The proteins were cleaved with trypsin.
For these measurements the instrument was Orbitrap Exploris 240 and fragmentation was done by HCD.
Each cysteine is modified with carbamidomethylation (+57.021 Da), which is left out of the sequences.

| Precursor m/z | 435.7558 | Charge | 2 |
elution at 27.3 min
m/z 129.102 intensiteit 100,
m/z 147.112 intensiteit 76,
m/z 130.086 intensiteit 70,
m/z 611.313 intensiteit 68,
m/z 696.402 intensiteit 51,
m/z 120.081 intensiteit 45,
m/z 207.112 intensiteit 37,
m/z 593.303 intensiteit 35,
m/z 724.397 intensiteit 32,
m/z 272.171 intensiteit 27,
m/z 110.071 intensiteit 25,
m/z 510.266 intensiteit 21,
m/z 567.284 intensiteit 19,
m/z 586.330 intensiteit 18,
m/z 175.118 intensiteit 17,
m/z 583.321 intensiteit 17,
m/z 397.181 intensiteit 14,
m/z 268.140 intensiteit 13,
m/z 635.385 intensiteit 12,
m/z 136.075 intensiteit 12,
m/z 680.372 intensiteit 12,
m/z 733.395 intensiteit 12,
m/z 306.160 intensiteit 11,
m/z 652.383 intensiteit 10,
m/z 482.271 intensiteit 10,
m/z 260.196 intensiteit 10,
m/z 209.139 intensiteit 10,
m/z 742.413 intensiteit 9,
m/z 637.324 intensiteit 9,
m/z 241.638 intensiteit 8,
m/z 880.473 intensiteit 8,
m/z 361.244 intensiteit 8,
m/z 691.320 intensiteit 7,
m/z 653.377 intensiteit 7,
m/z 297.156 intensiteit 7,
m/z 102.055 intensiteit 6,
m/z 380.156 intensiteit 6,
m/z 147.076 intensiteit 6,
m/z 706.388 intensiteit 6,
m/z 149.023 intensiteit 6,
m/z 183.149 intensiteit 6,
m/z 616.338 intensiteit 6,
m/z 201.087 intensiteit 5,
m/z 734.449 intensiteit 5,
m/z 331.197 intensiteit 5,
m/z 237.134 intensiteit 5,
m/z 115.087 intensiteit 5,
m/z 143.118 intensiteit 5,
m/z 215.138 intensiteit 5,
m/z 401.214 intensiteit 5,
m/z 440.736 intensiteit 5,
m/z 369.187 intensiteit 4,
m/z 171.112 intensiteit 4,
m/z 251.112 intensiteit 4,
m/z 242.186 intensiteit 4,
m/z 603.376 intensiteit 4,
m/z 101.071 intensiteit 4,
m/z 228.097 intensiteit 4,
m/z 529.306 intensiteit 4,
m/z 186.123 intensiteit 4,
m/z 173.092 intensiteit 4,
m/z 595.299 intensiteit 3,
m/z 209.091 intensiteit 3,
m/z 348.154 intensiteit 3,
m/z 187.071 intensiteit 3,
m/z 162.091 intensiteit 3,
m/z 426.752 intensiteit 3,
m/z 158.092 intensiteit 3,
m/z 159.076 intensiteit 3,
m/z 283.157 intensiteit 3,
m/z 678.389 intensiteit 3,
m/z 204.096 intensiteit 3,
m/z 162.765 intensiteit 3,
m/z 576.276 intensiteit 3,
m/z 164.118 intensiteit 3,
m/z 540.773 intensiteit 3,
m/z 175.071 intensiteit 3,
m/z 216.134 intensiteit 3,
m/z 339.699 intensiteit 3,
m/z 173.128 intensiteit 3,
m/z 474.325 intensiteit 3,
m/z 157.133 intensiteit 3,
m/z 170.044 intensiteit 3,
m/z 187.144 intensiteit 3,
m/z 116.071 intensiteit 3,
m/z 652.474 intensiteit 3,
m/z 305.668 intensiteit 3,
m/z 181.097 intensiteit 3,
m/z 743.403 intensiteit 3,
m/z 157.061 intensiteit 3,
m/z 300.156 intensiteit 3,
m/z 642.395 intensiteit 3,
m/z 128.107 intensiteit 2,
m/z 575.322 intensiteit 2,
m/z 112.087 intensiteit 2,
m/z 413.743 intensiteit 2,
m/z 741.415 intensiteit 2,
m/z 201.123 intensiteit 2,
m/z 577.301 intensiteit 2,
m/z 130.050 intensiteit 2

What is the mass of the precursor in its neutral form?
M = (m/z − 1.00728) × 2 = 869.497 Da.

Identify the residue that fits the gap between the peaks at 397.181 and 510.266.
Delta = 113.085; match: leucine or isoleucine (L/I) (residue mass 113.084).

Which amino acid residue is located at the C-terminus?
Lysine, i.e. K.

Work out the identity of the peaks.
Imm-Q	101.071
Imm-E	102.055
Imm-R-NH3	112.087
y1-H2O	129.102
y1-NH3	130.086
y1	147.112
y2-H2O	242.186
b2-NH3	251.112
y2	260.196
b2	268.140
b5-H2O++	297.156
b5++	306.160
y3	361.244
a3	369.187
b3-NH3	380.156
b3	397.181
prec-H2O++	426.752
y4	474.325
a4	482.271
b4	510.266
a5	583.321
b5-H2O	593.303
b5	611.313
a6	696.402
b6-H2O	706.388
b6	724.397

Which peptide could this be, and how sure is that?
(pyro)-QREITLK (very likely)

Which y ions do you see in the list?
y1, y2, y3 and y4.

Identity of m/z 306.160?
At m/z 306.160 the ion is b5++, which denotes the first 5 residues (QREIT), charge 2+.